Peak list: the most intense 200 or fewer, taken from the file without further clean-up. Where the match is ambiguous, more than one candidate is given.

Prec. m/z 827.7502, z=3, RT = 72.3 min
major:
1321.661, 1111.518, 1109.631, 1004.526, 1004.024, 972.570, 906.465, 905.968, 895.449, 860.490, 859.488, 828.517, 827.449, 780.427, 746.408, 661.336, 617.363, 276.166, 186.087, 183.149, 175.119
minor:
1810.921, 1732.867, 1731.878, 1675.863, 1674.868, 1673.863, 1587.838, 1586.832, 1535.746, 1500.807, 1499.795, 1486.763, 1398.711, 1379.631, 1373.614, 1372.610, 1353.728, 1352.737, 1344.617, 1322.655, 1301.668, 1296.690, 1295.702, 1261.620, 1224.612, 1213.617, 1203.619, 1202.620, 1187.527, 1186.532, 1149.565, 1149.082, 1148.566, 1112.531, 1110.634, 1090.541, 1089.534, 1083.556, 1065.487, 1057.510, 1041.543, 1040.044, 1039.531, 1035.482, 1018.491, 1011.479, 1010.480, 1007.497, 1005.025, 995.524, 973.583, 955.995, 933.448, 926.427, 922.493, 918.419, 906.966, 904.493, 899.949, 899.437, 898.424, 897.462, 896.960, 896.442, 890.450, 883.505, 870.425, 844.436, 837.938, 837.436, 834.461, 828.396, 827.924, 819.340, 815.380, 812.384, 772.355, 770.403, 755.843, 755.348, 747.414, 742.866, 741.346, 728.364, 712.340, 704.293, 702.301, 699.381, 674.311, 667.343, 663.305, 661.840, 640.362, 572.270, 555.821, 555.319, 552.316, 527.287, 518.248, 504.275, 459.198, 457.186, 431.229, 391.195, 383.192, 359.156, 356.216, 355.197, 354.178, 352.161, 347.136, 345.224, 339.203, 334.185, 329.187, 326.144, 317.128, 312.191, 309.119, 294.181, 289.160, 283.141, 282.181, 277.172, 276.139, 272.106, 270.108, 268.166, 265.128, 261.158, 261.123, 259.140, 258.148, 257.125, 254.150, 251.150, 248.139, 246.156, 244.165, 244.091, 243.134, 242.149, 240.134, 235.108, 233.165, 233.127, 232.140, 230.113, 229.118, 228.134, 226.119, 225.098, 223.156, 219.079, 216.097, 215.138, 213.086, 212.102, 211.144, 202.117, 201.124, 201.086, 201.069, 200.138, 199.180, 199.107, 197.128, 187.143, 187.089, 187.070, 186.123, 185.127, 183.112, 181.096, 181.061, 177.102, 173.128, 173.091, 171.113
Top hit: GQMSAPVHSSFGWHLIELLDTR (near certain, 99%)
Calculated monoisotopic mass: 2480.2271 Da
Error: +0.7 ppm
Share of listed intensity explained: 47%
Backbone bonds with an ion: 18 of 21
From protein: Chaperone SurA (surA, P0ABZ8)
Position in protein: 363-384
Species: Escherichia coli
Measured neutral mass: 2480.229 Da
Order taken from the database: G1-Q2, S4-A5, P6-V7
Ions assigned: y_1 at 175.119; b_2 at 186.087; b_2 M+1 at 187.089; int(PV) at 197.128; int(MS-H2O) at 201.069; int(LD-CO) at 201.124; int(IE-CO) at 215.138; int(MS) at 219.079; int(HL-CO) at 223.156; int(HS) at 225.098; int(LD) at 229.118; int(SF) at 235.108; int(IE) at 243.134; int(HL) at 251.150; y_2-NH3 at 259.140; int(APV) at 268.166; y_2 at 276.166; y_2 M+1 at 277.172; b_3 at 317.128; int(PVH) at 334.185; int(QMS) at 347.136; int(SAPV) at 355.197; int(LIE) at 356.216; y_3 at 391.195; b_5-H2O at 457.186; int(HSSF) at 459.198; y_4 at 504.275; y_9^2 at 555.319; y_9^2 M+1 at 555.821; y_5 at 617.363; y_6 at 746.408; y_6 M+1 at 747.414; y_14^2 at 837.436; y_14^2 M+1 at 837.938; y_7 at 859.488; y_7 M+1 at 860.490; y_15-H2O^2 at 896.960; y_15-H2O^2 M+1 at 897.462; y_15^2 at 905.968; y_15^2 M+1 at 906.465; y_15^2 M+2 at 906.966; y_8 at 972.570; y_17^2 at 1004.024; y_17^2 M+1 at 1004.526; y_17^2 M+2 at 1005.025; y_9 at 1109.631; y_9 M+1 at 1110.634; b_12 at 1186.532; b_12 M+1 at 1187.527; y_10 at 1295.702; a_13 at 1344.617; y_11 at 1352.737; y_11 M+1 at 1353.728; b_13 at 1372.610; b_13 M+1 at 1373.614; y_12 at 1499.795; y_12 M+1 at 1500.807; y_13 at 1586.832; y_13 M+1 at 1587.838; y_14 at 1673.863; y_14 M+1 at 1674.868; y_14 M+2 at 1675.863; y_15 at 1810.921

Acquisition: The sample was prepared from Escherichia coli. Enzyme used for proteolysis: trypsin. How were the spectra acquired? On Q Exactive, using HCD.